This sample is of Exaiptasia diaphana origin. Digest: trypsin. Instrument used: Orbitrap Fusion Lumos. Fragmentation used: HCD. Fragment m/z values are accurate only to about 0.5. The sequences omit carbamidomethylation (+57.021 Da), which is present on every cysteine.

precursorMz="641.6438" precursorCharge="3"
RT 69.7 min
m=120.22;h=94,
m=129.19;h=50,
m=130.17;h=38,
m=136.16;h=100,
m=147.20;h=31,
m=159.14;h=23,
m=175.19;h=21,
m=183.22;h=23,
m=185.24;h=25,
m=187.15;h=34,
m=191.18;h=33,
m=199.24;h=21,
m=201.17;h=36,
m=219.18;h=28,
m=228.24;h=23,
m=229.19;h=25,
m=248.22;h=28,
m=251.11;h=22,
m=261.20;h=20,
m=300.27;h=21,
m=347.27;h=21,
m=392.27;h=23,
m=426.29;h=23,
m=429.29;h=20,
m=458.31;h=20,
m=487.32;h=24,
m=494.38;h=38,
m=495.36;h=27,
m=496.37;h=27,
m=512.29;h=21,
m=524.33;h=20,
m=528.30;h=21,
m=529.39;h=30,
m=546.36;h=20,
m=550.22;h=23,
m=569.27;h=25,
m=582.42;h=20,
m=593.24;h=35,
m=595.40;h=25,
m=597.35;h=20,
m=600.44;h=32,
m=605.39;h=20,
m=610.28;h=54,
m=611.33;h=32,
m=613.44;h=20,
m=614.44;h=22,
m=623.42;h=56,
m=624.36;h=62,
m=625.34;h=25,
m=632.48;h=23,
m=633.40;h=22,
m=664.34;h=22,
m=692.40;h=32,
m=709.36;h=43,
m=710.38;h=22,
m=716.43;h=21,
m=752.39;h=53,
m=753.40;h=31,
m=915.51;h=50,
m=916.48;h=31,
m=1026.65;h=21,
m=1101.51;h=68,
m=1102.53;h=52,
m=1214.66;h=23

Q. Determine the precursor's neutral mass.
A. Result 1921.910 Da; calc: (m/z − 1.00728) × 3.

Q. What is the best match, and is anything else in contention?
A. AFYNNVLGEYEEFVTK - 0.99

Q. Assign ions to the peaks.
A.
- immonium Y, 136.16
- immonium F, 120.22
- y9, 1101.51
- y5, 623.42
- b5, 610.28
- y6, 752.39
- y9 isotope, 1102.53
- y1-H2O, 129.19
- y7, 915.51
- b6, 709.36
- y4, 494.38
- b2-H2O, 201.17
- b5-NH3, 593.24
- a2, 191.18
- b6-NH3, 692.40
- y6 isotope, 753.40
- y1, 147.20
- y7 isotope, 916.48
- y2, 248.22
- b2, 219.18
- y10, 1214.66
- b6 isotope, 710.38
- y3, 347.27
- y7^2+, 458.31
- y5-H2O, 605.39

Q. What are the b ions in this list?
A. b2, b5 and b6.

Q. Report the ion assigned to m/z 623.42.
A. m/z 623.42 is y5: the last 5 residues (EFVTK), charge 1+.

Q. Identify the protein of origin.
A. Ornithine aminotransferase (A0A913XSN1), residues 105 to 120.